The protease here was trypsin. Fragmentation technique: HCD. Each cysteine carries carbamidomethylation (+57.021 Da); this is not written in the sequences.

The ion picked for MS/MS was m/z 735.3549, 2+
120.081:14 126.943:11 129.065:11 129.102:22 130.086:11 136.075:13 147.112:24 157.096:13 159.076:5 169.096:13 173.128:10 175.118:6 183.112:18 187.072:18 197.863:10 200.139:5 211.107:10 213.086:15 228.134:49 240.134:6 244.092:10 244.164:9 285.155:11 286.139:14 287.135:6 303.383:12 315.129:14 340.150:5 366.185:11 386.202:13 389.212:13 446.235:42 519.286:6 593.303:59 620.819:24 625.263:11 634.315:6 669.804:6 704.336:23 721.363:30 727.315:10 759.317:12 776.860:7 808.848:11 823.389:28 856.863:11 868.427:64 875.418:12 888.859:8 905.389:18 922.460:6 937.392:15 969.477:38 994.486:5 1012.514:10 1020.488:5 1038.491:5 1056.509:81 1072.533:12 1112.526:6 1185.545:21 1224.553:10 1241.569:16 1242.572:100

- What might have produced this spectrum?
  GAVGESTFQFGGGQK - 99%

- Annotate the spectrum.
  1242.572 [y(12)] | 1056.509 [y(10)] | 868.427 [y(8)] | 593.303 [y(6)] | 228.134 [b(3)] | 446.235 [y(5)] | 969.477 [y(9)] | 721.363 [y(7)] | 147.112 [y(1)] | 704.336 [y(7)-NH3] | 129.102 [y(1)-H2O] | 1185.545 [y(11)] | 187.072 [int(GE)] | 120.081 [imm(F)] | 286.139 [int(VGE)] | 157.096 [int(VG)] | 389.212 [y(4)] | 285.155 [b(4)] | 130.086 [y(1)-NH3] | 129.065 [b(2)] | 1224.553 [y(12)-H2O] | 1038.491 [y(10)-H2O] | 200.139 [a(3)] | 159.076 [int(GE-CO)]

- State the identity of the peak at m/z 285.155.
  That peak, m/z 285.155, is b(4): the first 4 residues (GAVG), charge 1+.

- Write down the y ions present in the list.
  y1, y4, y5, y6, y7, y8, y9, y10, y11 and y12.

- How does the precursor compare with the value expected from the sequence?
  Theoretical m/z 735.3546; mass error +0.4 ppm.